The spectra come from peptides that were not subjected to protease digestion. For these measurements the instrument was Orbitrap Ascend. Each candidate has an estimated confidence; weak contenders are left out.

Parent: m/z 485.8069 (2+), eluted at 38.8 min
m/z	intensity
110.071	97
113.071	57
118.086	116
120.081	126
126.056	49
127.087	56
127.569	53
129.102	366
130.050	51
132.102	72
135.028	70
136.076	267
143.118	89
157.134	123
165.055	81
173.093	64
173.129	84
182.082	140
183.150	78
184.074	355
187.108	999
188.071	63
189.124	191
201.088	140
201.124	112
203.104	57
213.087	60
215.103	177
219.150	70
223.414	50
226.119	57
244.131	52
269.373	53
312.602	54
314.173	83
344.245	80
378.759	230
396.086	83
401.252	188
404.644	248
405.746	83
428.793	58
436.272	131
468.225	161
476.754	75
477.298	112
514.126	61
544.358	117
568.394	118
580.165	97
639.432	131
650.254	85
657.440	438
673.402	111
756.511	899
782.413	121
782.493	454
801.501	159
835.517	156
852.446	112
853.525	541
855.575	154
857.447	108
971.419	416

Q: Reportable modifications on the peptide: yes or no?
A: No modifications to list.

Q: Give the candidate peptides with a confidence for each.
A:
#1 DVVIRAKAV: confident, 99%

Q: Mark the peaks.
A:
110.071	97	unassigned
113.071	57	unassigned
118.086	116	y1
120.081	126	unassigned
126.056	49	unassigned
127.087	56	unassigned
127.569	53	unassigned
129.102	366	unassigned
130.050	51	unassigned
132.102	72	unassigned
135.028	70	unassigned
136.076	267	unassigned
143.118	89	unassigned
157.134	123	unassigned
165.055	81	unassigned
173.093	64	unassigned
173.129	84	unassigned
182.082	140	unassigned
183.150	78	unassigned
184.074	355	unassigned
187.108	999	a2
188.071	63	unassigned
189.124	191	y2
201.088	140	unassigned
201.124	112	unassigned
203.104	57	unassigned
213.087	60	unassigned
215.103	177	b2
219.150	70	unassigned
223.414	50	unassigned
226.119	57	unassigned
244.131	52	unassigned
269.373	53	unassigned
312.602	54	unassigned
314.173	83	b3
344.245	80	unassigned
378.759	230	y7^2+
396.086	83	unassigned
401.252	188	unassigned
404.644	248	unassigned
405.746	83	unassigned
428.793	58	unassigned
436.272	131	unassigned
468.225	161	unassigned
476.754	75	unassigned
477.298	112	p-NH3^2+
514.126	61	unassigned
544.358	117	y5
568.394	118	unassigned
580.165	97	unassigned
639.432	131	unassigned
650.254	85	unassigned
657.440	438	y6
673.402	111	unassigned
756.511	899	y7
782.413	121	unassigned
782.493	454	b7
801.501	159	unassigned
835.517	156	b8-H2O
852.446	112	unassigned
853.525	541	b8
855.575	154	y8
857.447	108	unassigned
971.419	416	unassigned

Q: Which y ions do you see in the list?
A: y1, y2, y5, y6, y7 and y8.

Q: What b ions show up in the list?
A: b2, b3, b7 and b8.

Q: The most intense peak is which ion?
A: At m/z 187.108: a2, corresponding to the first 2 residues (DV), charge 1+, minus CO.